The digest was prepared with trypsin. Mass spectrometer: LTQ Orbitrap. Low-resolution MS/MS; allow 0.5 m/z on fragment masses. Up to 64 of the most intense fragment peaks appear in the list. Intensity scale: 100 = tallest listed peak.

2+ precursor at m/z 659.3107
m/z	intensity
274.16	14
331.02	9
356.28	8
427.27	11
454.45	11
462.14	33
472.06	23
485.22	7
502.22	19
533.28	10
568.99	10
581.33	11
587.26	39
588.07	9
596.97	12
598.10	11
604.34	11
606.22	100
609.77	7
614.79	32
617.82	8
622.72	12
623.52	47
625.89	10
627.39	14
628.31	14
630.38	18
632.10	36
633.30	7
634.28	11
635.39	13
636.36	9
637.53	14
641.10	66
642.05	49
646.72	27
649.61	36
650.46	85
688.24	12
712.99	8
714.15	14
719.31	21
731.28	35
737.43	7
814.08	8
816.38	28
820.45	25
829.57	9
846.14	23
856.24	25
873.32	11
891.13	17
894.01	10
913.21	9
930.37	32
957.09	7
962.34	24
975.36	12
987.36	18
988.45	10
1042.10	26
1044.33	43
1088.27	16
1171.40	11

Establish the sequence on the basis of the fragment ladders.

For the precursor at m/z 659.3107 in charge state 2+, the neutral mass is 1316.607 Da.

In the y series, reading runs from the C-terminus and begins at water plus a proton (19.018):
y(n) 274.16: +255.14 = a mass that would fit R + V
y(n) 331.02: +56.86 = G
y(n) 502.22: +171.20 = a mass that would fit G + N
y(n) 630.38: +128.16 = K/Q
y(n) 731.28: +100.90 = T
y(n) 846.14: +114.86 = D
y(n) 975.36: +129.22 = E
y(n) 1088.27: +112.91 = L/I
Mass difference, last y ion to MH+: 229.34 = a mass that would fit D + N, or K/Q + T

b series, reading in from the N-terminus, initial value a proton (1.007):
b(n) 472.06: +471.05 = a stretch that the mass alone does not identify
b(n) 587.26: +115.20 = D
b(n) 688.24: +100.98 = T
b(n) 816.38: +128.14 = K/Q
b(n) 930.37: +113.99 = N
b(n) 987.36: +56.99 = G
b(n) 1044.33: +56.97 = G
What remains between the final b ion and the whole peptide (MH+, less water)? 255.27 = a mass that would fit R + V

Partial sequence: [229.34]LEDT(K/Q)NGG[255.14]. Any L could be I.

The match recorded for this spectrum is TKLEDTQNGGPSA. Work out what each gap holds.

TK weighs 229.143, for the gap of 229.34.
PSA weighs 255.122, for the gap of 255.14.
The peptide's calculated mass is 1316.621 Da.

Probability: 99%
Fragment assignments: {"274.16": "y3", "331.02": "y4", "472.06": "b4", "485.22": "y6-NH3", "502.22": "y6", "587.26": "b5", "588.07": "b5 13C", "614.79": "b12++", "630.38": "y7", "650.46": "precursor-H2O++", "688.24": "b6", "731.28": "y8", "816.38": "b7", "846.14": "y9", "930.37": "b8", "957.09": "y10-H2O", "975.36": "y10", "987.36": "b9", "988.45": "b9 13C", "1044.33": "b10", "1088.27": "y11"}